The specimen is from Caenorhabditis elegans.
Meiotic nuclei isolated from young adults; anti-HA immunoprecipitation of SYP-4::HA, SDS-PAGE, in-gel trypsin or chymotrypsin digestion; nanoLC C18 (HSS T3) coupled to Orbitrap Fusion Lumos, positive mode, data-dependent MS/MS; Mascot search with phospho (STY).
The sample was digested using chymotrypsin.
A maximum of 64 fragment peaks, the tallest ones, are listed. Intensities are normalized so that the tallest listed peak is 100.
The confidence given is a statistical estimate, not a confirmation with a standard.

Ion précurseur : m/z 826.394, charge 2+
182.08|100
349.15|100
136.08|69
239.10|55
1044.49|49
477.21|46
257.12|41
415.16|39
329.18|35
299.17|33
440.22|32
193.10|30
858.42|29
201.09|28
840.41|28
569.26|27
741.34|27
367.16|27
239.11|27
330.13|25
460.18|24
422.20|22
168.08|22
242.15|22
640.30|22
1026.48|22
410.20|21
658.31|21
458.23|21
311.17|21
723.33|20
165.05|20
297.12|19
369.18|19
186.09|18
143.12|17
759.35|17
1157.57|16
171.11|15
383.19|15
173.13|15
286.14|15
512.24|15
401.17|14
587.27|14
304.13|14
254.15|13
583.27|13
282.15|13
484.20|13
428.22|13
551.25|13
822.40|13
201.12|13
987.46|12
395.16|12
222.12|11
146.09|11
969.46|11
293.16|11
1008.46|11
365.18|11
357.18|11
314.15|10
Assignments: y1 at 182.08; y2 at 239.10; y3 at 367.16; b3 at 329.18; b4 at 458.23; b5 at 587.27; b6 at 658.31; b7 at 759.35; b8 at 858.42; b9 at 987.46; b10 at 1044.49; b11 at 1157.57; y3-H2O at 349.15; y4-H2O at 477.21; b3-H2O at 311.17; b4-H2O at 440.22; b5-H2O at 569.26; b6-H2O at 640.30; b7-H2O at 741.34; b8-H2O at 840.41; b9-H2O at 969.46; b10-H2O at 1026.48; int(GL-CO) at 143.12; int(GL) at 171.11; int(TV-CO) at 173.13; int(QG) at 186.09; int(AE) at 201.09; int(TV) at 201.12; int(LQ) at 242.15; int(QQ) at 257.12; int(VEG) at 286.14; int(GLQ) at 299.17; int(QQG) at 314.15; int(AEE) at 330.13; int(AEEA) at 401.17; int(EGLQ) at 428.22; immonium Y at 136.08
Sequence: EKAEEATVEGLQQGY
Est. probability: 0.99
Alternative assignments: -
Mods: none
Monoisotopic mass: 1650.7737 Da
Matched intensity: 70%
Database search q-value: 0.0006
From protein: ATP-dependent RNA helicase (B0511.6, O61815)
Taxon: Caenorhabditis elegans
Precursor neutral mass: 1650.773 Da
Termini: one end was not made by the enzyme
Order not shown by the fragments: E1-A3